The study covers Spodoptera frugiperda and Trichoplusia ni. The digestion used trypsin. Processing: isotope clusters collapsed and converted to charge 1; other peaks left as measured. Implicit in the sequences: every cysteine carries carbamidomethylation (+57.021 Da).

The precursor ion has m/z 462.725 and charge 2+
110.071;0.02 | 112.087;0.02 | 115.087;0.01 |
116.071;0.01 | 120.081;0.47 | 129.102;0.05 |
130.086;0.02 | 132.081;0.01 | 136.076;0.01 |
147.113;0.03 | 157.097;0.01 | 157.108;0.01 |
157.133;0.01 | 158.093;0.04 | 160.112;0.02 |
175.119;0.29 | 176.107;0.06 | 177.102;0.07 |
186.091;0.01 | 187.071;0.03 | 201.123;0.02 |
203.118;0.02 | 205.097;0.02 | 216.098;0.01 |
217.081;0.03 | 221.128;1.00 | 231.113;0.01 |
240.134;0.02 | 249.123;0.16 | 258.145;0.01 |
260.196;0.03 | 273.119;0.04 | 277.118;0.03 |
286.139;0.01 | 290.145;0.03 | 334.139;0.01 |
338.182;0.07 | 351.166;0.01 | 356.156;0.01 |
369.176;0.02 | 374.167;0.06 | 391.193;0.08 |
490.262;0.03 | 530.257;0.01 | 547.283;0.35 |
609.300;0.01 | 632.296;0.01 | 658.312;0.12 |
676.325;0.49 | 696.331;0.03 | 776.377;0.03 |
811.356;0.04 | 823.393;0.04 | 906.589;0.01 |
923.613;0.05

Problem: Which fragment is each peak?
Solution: 112.087 is immonium R-NH3, 120.081 is immonium F, 129.102 is int. GV-CO, 157.097 is int. GV, 157.108 is y1-H2O, 158.093 is y1-NH3, 175.119 is y1, 187.071 is int. EG, 201.123 is int. VT, 217.081 is int. TD, 221.128 is a2, 231.113 is b2-H2O, 240.134 is int. GVT-H2O, 249.123 is b2, 258.145 is int. GVT, 273.119 is y2-NH3, 277.118 is int. FE, 286.139 is int. EGV, 290.145 is y2, 334.139 is int. FEG, 374.167 is y3-NH3, 391.193 is y3, 490.262 is y4, 530.257 is y5-NH3, 547.283 is y5, 658.312 is y6-H2O, 676.325 is y6, 823.393 is y7

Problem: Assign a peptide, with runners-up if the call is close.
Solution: TFEGVTDR, 99%

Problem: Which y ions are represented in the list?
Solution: y1, y2, y3, y4, y5, y6 and y7.